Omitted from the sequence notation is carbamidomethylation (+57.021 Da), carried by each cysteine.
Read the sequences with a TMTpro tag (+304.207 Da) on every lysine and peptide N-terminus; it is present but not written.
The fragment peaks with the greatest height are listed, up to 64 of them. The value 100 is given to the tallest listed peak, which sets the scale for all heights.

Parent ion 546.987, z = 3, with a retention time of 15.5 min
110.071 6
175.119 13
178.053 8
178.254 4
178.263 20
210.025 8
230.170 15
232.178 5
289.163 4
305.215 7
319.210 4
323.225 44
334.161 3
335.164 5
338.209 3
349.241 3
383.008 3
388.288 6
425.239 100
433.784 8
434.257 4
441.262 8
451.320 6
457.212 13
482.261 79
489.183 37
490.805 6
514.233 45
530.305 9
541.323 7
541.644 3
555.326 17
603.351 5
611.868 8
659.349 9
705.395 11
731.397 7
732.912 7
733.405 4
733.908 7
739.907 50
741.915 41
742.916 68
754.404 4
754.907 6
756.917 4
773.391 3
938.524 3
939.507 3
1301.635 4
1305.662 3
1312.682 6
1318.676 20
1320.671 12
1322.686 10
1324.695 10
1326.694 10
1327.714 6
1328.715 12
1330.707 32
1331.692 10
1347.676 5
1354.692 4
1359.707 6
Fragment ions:
* 175.119 = y1
* 289.163 = y2
* 305.215 = cleaved tag
* 433.784 = b2^2+
* 434.257 = b1
* 490.805 = b3^2+
* 530.305 = y4
* 555.326 = b4^2+
* 603.351 = y7^2+
* 611.868 = b5^2+
* 659.349 = y5
* 732.912 = b7^2+
* 773.391 = y6
Best match: EKNEIQNR
Probability: 90%
Elemental formula: C57[13C]14H121N17[15N]4O22 | Calculated monoisotopic mass: 1637.9346 Da | Measured neutral mass: 1637.939 Da | Order not fixed by the main ion series: none

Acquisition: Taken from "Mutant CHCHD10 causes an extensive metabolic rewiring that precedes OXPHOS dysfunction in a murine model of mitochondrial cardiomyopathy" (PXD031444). The sample was sourced from Mus musculus. Experimental condition: material: heart. The peptides result from digestion with trypsin. Measured on Orbitrap Fusion Lumos (HCD).